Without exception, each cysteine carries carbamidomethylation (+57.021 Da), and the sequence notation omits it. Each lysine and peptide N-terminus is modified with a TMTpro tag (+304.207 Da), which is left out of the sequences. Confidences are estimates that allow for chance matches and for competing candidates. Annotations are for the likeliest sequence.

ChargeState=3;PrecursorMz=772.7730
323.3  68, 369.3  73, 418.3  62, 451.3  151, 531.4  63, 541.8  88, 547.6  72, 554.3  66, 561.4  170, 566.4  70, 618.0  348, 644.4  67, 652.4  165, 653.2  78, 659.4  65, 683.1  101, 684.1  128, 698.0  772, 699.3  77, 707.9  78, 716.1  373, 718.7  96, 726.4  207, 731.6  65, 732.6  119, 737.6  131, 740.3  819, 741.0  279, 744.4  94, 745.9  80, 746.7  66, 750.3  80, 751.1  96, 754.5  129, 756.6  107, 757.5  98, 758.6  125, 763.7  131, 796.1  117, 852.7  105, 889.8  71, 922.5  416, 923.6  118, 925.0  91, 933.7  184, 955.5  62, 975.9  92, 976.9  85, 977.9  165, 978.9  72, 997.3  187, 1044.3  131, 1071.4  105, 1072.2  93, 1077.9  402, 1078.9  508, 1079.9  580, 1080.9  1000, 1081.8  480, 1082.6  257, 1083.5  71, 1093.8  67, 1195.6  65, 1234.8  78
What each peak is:
369.3 b1++
451.3 y1
541.8 y6++
561.4 b4++
566.4 y2
618.0 b5++
698.0 b6++
726.4 y3
737.6 b1
796.1 b8++
922.5 y5
923.6 y5 iso1
933.7 b10++
1093.8 a4
1195.6 y7
1234.8 b5
Likeliest peptide: KPTWICPVCDK
Match probability: 0.99
Other possibilities: none close
Molecular formula: C86[13C]21H173N19[15N]6O26S2; Monoisotopic mass: 2315.2952 Da; Error: +0.9 ppm; Matched intensity: 27%; Cleavages seen: 7 of 10; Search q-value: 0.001; From protein: E3 SUMO-protein ligase PIAS2 (PIAS2, O75928); Residues: 380-390; Taxon: Homo sapiens; Observed mass: 2315.297 Da; Order taken from the database: P2-W4, P7-V8

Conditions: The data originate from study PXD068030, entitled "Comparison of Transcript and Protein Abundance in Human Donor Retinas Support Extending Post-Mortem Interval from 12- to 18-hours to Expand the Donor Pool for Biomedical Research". The sample was sourced from Homo sapiens. Experimental condition: material: retina (macular punch inferior to fovea); mixed in multiplex: post-mortem interval 12 h and 18 h, 7 donors; fraction: high pH fraction 40% acetonitrile. Digest: trypsin. Run on Orbitrap Eclipse, fragmented with CID. Low-resolution MS/MS; allow 0.5 m/z on fragment masses.